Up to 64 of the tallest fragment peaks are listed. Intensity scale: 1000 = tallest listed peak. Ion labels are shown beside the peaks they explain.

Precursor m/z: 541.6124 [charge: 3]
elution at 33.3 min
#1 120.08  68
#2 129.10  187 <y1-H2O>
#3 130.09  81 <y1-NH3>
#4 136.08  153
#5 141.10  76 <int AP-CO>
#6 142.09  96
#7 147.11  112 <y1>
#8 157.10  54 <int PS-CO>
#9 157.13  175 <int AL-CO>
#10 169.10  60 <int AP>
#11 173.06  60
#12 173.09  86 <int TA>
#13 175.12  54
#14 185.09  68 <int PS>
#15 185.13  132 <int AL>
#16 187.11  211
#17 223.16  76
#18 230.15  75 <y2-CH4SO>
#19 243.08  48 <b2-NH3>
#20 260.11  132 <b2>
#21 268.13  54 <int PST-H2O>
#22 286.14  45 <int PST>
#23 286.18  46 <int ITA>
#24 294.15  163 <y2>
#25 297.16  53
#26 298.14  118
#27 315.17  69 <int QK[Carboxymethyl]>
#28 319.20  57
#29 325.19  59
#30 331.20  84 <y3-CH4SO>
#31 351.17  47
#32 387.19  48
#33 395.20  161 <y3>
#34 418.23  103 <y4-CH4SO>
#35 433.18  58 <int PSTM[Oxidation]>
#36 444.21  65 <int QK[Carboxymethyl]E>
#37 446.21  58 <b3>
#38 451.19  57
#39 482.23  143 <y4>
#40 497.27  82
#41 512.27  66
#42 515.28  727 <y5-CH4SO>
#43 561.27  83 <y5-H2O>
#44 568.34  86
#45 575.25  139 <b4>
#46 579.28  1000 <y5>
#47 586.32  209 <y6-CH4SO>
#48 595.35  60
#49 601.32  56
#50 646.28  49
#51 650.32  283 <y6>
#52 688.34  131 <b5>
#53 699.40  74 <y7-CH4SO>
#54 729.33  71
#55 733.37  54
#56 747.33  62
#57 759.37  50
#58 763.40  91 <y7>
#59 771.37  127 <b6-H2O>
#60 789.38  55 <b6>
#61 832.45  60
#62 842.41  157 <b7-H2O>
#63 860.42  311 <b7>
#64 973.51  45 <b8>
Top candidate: MQK[Carboxymethyl]EITALAPSTM[Oxidation]K (prob. 75%)

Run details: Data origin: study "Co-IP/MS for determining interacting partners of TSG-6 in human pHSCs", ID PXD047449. The sample was obtained from Homo sapiens. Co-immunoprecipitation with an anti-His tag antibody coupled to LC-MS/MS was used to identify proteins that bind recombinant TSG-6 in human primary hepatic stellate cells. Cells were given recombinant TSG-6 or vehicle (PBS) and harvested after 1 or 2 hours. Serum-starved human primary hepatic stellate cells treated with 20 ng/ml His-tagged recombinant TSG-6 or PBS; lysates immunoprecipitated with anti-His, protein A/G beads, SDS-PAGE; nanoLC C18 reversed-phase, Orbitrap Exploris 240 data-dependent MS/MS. The sample: material: primary hepatic stellate cells; treatment: vehicle (PBS); time: 2 h; extract: anti-His tag co-immunoprecipitation. Peptides were generated by digestion with trypsin. Fragmented by HCD.